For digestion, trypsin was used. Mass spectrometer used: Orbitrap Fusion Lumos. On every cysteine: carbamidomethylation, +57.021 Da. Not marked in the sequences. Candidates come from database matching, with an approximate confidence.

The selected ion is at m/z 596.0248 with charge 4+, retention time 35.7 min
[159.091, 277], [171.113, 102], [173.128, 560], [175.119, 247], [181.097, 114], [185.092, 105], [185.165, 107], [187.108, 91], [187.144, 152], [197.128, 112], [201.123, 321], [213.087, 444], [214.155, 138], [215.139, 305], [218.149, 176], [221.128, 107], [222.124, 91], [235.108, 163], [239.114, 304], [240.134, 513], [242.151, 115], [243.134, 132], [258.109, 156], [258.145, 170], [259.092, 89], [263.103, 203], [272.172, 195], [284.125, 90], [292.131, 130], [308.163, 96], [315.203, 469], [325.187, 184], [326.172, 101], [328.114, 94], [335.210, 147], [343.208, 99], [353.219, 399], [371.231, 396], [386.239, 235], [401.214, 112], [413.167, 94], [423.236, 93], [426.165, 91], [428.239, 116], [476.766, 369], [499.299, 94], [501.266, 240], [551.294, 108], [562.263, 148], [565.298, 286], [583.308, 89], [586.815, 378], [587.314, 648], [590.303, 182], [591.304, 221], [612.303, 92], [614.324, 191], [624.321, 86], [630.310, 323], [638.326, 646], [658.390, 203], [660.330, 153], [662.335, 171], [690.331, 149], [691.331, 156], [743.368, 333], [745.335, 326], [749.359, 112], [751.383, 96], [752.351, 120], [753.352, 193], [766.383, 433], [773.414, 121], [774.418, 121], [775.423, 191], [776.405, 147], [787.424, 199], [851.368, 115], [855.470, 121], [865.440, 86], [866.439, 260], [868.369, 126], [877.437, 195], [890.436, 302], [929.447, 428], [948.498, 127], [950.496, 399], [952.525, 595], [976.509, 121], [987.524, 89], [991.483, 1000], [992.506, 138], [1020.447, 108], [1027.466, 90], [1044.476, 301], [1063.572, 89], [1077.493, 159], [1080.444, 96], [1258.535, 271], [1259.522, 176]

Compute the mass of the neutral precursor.
In daltons, 2380.070, from (m/z − 1.00728) × 4.

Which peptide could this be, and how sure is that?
{"EKIPDPDAEKPDDWDEDAPAK": 0.99}

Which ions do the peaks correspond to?
  159.091 imm W
  201.123 y2-NH3
  218.149 y2
  240.134 b2-H2O
  258.145 b2
  284.125 internal-PDA
  315.203 y3
  326.172 internal-IPD
  328.114 internal-DPD
  353.219 b3-H2O
  371.231 b3
  386.239 y4
  413.167 internal-PDAE
  501.266 y5
  565.298 b5-H2O
  583.308 b5
  612.303 y6-H2O
  630.310 y6
  745.335 y7
  851.368 y15^2
  866.439 b8
  1258.535 y11

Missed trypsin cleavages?
1 skipped, after K2.

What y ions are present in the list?
y2, y3, y4, y5, y6, y7, y11 and y15.